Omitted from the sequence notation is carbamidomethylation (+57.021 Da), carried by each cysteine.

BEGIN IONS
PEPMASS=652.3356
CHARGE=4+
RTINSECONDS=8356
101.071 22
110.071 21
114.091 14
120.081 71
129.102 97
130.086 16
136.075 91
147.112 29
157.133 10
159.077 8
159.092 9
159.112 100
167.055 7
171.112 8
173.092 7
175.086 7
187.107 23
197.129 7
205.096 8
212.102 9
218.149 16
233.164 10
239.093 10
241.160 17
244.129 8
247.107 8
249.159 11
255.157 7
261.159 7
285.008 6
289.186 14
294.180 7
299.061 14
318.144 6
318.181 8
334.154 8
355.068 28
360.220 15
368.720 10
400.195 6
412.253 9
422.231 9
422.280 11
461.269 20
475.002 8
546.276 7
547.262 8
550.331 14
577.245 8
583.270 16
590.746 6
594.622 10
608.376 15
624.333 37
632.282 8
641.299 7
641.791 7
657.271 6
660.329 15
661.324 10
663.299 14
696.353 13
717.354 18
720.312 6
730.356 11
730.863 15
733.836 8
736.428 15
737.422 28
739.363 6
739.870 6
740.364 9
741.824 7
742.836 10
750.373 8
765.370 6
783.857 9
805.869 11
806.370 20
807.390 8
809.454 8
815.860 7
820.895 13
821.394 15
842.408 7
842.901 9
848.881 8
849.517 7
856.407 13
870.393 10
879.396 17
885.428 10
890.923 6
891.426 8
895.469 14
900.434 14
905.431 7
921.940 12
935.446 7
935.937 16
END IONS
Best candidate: SVKPPVQLFGLEGTYASALYSAAAK with a calcium ion in place of two protons (+37.947 Da); the site is not settled
Estimated confidence: tentative, 40%
Precursor neutral mass: 2605.313 Da
Annotated peaks:
101.071	imm. Q
120.081	imm. F
129.102	y1-H2O
130.086	y1-NH3
136.075	imm. Y
147.112	y1
159.112	a2
187.107	b2
218.149	y2
255.157	b5^2
289.186	y3
294.180	int PPV
318.181	int LFG
360.220	y4
368.720	b7^2
412.253	b4
608.376	b6
736.428	b7
805.869	y16^2
806.370	y16^2 isotope
849.517	b8
870.393	y17-H2O^2
879.396	y17^2
935.937	y18^2

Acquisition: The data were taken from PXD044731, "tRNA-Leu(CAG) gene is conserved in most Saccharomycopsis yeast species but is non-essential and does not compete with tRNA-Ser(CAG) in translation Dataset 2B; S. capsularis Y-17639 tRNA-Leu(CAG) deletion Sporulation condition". Taxonomy: Saccharomycopsis capsularis. Protease used: trypsin. Measured on Q Exactive (HCD).